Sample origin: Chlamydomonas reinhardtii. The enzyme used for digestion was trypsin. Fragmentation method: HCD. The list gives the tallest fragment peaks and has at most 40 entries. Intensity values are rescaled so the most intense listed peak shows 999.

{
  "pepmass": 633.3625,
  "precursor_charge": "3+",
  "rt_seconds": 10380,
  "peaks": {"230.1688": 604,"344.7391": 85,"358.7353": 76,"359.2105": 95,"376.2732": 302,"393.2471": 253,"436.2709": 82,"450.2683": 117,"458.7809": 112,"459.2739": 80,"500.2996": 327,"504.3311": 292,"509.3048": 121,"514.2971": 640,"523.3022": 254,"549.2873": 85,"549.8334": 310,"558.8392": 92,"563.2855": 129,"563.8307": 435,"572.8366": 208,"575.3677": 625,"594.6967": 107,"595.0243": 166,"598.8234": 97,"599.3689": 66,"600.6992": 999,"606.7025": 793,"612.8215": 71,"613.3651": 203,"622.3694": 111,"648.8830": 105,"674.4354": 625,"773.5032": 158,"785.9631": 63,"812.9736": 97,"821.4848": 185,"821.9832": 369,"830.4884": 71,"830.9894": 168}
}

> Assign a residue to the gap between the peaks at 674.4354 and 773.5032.
The separation is 99.0678, consistent with valine (V) at residue mass 99.0684.

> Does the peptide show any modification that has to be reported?
Yes, it is modified: a TMT 6/10/11-plex tag on the N-terminus, a TMT 6/10/11-plex tag on K2, phosphorylation on S3 and a TMT 6/10/11-plex tag on K10.

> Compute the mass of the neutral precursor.
It is 1897.066 Da, since (m/z − 1.00728) × 3 gives that value.

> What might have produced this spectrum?
(tmt)-EK(tmt)S(ph)NQVVAQK(tmt) [confident, 99%]

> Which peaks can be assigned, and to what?
whole tag at 230.1688 | b2^2 at 358.7353 | b1 at 359.2105 | y1 at 376.2732 | b3-98^2 at 393.2471 | b4-98^2 at 450.2683 | y2 at 504.3311 | b5-98^2 at 514.2971 | b5^2 at 563.2855 | b6-98^2 at 563.8307 | y3 at 575.3677 | prec-98^3 at 600.6992 | b6^2 at 612.8215 | b7-98^2 at 613.3651 | b8-98^2 at 648.8830 | y4 at 674.4354 | y5 at 773.5032

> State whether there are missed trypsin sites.
1, C-terminal to K2.